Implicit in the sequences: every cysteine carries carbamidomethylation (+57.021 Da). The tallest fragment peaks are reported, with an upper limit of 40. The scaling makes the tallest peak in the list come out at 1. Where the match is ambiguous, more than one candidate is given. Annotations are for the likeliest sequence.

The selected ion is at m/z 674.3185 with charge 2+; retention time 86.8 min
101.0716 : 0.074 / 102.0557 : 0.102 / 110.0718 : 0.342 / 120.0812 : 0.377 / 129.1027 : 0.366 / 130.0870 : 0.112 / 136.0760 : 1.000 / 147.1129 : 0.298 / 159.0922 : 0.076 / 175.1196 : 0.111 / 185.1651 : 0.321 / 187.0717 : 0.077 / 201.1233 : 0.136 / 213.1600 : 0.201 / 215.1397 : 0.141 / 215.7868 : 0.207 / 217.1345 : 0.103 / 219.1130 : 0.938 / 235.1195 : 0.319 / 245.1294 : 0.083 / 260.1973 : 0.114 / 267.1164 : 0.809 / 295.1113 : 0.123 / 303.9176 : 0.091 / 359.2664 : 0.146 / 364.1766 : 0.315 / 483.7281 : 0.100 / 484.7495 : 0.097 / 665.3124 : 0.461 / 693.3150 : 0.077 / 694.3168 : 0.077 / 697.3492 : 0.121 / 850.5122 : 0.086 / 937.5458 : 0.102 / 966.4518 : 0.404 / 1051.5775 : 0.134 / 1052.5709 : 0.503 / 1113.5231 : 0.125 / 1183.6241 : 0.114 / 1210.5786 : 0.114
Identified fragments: immonium H at 110.07, immonium F at 120.08, y1 at 175.12, b2 at 235.12, b3-H2O at 364.18, y8^2 at 483.73, parent-H2O^2 at 665.31, y5 at 697.35, y8 at 966.45, y9 at 1113.52, y10 at 1210.58
Top hit: HPFPGDFMFPR [0.99]
Error: -0.4 ppm | Bonds covered: 5 of 10 | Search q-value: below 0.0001 | Measured neutral mass: 1346.622 Da | Residues whose order the peaks leave open: P4-D6, F7-P10

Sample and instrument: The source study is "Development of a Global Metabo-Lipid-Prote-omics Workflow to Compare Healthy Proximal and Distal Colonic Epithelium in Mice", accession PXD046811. The sample comes from Mus musculus. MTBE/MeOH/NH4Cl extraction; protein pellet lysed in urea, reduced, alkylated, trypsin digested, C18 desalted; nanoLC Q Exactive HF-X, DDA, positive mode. Conditions of this sample: genotype: wild type; health: healthy. The protease here was trypsin. Which instrument and fragmentation? Q Exactive HF-X and HCD.